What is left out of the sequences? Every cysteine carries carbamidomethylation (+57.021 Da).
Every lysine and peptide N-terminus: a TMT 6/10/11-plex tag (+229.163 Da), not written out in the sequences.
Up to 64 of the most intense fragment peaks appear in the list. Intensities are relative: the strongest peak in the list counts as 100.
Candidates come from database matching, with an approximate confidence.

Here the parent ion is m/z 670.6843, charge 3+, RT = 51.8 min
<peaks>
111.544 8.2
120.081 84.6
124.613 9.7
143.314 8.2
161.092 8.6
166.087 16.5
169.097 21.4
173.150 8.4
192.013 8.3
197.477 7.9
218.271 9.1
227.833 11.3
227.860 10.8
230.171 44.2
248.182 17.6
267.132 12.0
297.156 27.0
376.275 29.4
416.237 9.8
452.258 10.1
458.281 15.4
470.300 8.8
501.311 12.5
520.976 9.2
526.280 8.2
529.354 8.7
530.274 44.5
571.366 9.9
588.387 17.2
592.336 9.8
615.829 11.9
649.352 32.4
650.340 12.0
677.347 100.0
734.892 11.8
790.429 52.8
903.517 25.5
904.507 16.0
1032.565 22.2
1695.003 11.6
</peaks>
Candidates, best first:
* ADNFLLENTLPAQSTF (99%)
Elemental formula: C88[13C]4H141N20[15N]O29 | Theoretical neutral mass: 2009.0309 Da | Mass error: +0.1 ppm | Matched intensity: 61% | Bond coverage: 8 of 15 | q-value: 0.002 | From protein: Complement C5 (C5, P01031) | Residues whose order the peaks leave open: A1-D2, N8-S14
Labelled peaks:
120.081: imm(F)
166.087: y1
169.097: internal PA
230.171: cleaved tag
267.132: y2
297.156: internal PAQ
416.237: b2
530.274: b3
649.352: a4
677.347: b4
790.429: b5
903.517: b6
1032.565: b7

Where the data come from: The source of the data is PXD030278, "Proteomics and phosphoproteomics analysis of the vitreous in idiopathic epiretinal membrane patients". Sampled organism(s): Homo sapiens. Sample details: material: vitreous humor. Enzyme: trypsin. Instrument: Orbitrap Exploris 480 (fragmentation by HCD).